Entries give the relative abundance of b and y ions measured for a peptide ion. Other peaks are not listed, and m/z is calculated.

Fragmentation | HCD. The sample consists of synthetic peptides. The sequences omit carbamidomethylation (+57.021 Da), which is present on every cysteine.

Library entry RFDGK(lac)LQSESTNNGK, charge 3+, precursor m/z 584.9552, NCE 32
x=147.113 y=400 y1
x=204.134 y=102 y2
x=304.177 y=51 b2
x=310.654 y=7 y6++
x=318.177 y=72 y3
x=338.674 y=253 b5++
x=375.175 y=17 y7++
x=395.216 y=103 b6++
x=419.204 y=91 b3
x=432.220 y=142 y4
x=502.762 y=119 b8++
x=533.268 y=172 y5
x=539.262 y=16 y10++
x=567.283 y=999 b9++
x=620.300 y=335 y6
x=676.341 y=715 b5
x=718.344 y=18 b12++
x=749.342 y=186 y7
x=789.425 y=277 b6
x=836.374 y=403 y8
x=917.484 y=98 b7
x=964.433 y=78 y9
x=1004.516 y=23 b8
x=1077.517 y=18 y10

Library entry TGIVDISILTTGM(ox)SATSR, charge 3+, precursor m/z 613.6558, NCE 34
x=159.076 y=245 b2
x=175.119 y=999 y1
x=262.151 y=148 y2
x=272.160 y=428 b3
x=363.199 y=174 y3
x=371.229 y=202 b4
x=434.236 y=167 y4
x=486.256 y=174 b5
x=521.268 y=479 y5
x=668.303 y=196 y6
x=686.372 y=191 b7
x=725.325 y=429 y7
x=826.372 y=501 y8
x=927.420 y=559 y9
x=1040.504 y=270 y10

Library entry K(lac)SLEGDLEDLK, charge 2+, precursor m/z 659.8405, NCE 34
x=147.113 y=948 y1
x=260.197 y=999 y2
x=375.224 y=594 y3
x=504.266 y=633 y4
x=530.282 y=166 b4
x=617.350 y=371 y5
x=1118.558 y=165 y10

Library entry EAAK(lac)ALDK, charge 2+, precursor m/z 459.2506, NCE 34
x=147.113 y=502 y1
x=201.087 y=93 b2
x=262.140 y=687 y2
x=272.124 y=12 b3
x=272.142 y=17 b5++
x=323.692 y=83 y5++
x=359.211 y=102 y6++
x=375.224 y=341 y3
x=394.729 y=24 y7++
x=446.261 y=999 y4
x=646.377 y=438 y5
x=717.414 y=468 y6
x=788.451 y=93 y7

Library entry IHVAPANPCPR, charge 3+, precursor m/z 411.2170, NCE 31
x=136.589 y=1 y2++
x=175.119 y=138 y1
x=211.132 y=22 b4++
x=251.150 y=336 b2
x=259.658 y=128 b5++
x=265.131 y=632 y4++
x=272.172 y=253 y2
x=295.176 y=5 b6++
x=322.153 y=25 y5++
x=350.219 y=299 b3
x=352.198 y=27 b7++
x=400.724 y=4 b8++
x=406.198 y=15 y7++
x=421.256 y=659 b4
x=432.202 y=194 y3
x=480.740 y=4 b9++
x=518.309 y=31 b5
x=529.255 y=999 y4
x=529.266 y=999 b10++
x=589.346 y=223 b6
x=643.298 y=72 y5
x=703.389 y=127 b7
x=714.335 y=14 y6
x=800.441 y=2 b8

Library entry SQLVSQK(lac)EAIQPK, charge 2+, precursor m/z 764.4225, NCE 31
x=147.113 y=87 y1
x=216.098 y=999 b2
x=244.166 y=371 y2
x=329.182 y=791 b3
x=372.224 y=178 y3
x=428.250 y=24 b4
x=485.308 y=49 y4
x=515.282 y=39 b5
x=550.801 y=8 y9++
x=556.345 y=88 y5
x=578.814 y=12 b10++
x=643.341 y=82 b6
x=685.388 y=92 y6
x=843.457 y=18 b7
x=885.504 y=43 y7
x=1013.563 y=74 y8
x=1043.537 y=25 b9
x=1100.595 y=494 y9
x=1199.663 y=188 y10
x=1312.747 y=114 y11

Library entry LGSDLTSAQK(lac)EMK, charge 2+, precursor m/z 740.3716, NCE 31
x=147.113 y=387 y1
x=171.113 y=293 b2
x=258.145 y=140 b3
x=278.153 y=172 y2
x=373.172 y=307 b4
x=407.196 y=71 y3
x=486.256 y=91 b5
x=537.277 y=20 b10++
x=554.289 y=67 y9++
x=587.304 y=118 b6
x=607.312 y=193 y4
x=667.319 y=17 b12++
x=683.830 y=21 y12++
x=735.371 y=181 y5
x=806.408 y=316 y6
x=893.440 y=675 y7
x=994.487 y=999 y8
x=1073.547 y=15 b10
x=1107.571 y=201 y9
x=1222.598 y=143 y10
x=1309.630 y=56 y11
x=1366.652 y=114 y12

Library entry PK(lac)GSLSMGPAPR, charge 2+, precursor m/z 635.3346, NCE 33
x=175.119 y=62 y1
x=272.172 y=47 y2
x=298.176 y=200 b2
x=355.198 y=66 b3
x=440.262 y=53 y4
x=442.230 y=52 b4
x=497.283 y=109 y5
x=555.314 y=17 b5
x=586.808 y=41 y11++
x=628.324 y=80 y6
x=715.356 y=215 y7
x=828.440 y=101 y8
x=915.472 y=155 y9
x=972.493 y=999 y10
x=998.498 y=8 b10
x=1172.609 y=350 y11

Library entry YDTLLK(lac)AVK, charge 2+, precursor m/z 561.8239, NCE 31
x=147.113 y=930 y1
x=246.181 y=103 y2
x=279.098 y=468 b2
x=317.218 y=161 y3
x=372.255 y=9 y6++
x=380.145 y=286 b3
x=422.779 y=20 y7++
x=480.292 y=999 y8++
x=493.229 y=50 b4
x=517.334 y=414 y4
x=630.419 y=629 y5
x=743.503 y=247 y6
x=806.429 y=83 b6
x=844.550 y=672 y7
x=959.577 y=313 y8

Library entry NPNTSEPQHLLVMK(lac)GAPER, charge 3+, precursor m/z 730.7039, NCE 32
x=175.119 y=555 y1
x=212.103 y=653 b2
x=304.162 y=32 y2
x=326.146 y=196 b3
x=365.198 y=127 y6++
x=401.214 y=566 y3
x=427.194 y=109 b4
x=430.718 y=25 y7++
x=472.251 y=180 y4
x=503.223 y=312 b9++
x=514.226 y=42 b5
x=529.273 y=959 y5
x=559.765 y=321 b10++
x=616.307 y=98 b11++
x=643.268 y=115 b6
x=661.866 y=259 y11++
x=665.841 y=64 b12++
x=729.389 y=584 y6
x=774.422 y=469 y13++
x=831.419 y=45 b14++
x=838.943 y=104 y14++
x=860.429 y=917 y7
x=882.459 y=237 y15++
x=932.983 y=460 y16++
x=959.498 y=741 y8
x=990.004 y=395 y17++
x=1005.438 y=83 b9
x=1072.582 y=999 y9
x=1118.522 y=9 b10
x=1185.666 y=421 y10
x=1231.607 y=31 b11
x=1322.725 y=117 y11
x=1461.715 y=4 b13
x=1547.836 y=18 y13
x=1864.959 y=16 y16

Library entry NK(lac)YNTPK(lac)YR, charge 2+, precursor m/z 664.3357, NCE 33
x=175.119 y=170 y1
x=315.166 y=653 b2
x=318.179 y=14 y4++
x=338.182 y=68 y2
x=478.230 y=151 b3
x=538.298 y=35 y3
x=607.314 y=10 y8++
x=635.351 y=504 y4
x=693.320 y=16 b5
x=736.399 y=175 y5
x=850.442 y=586 y6
x=1013.505 y=999 y7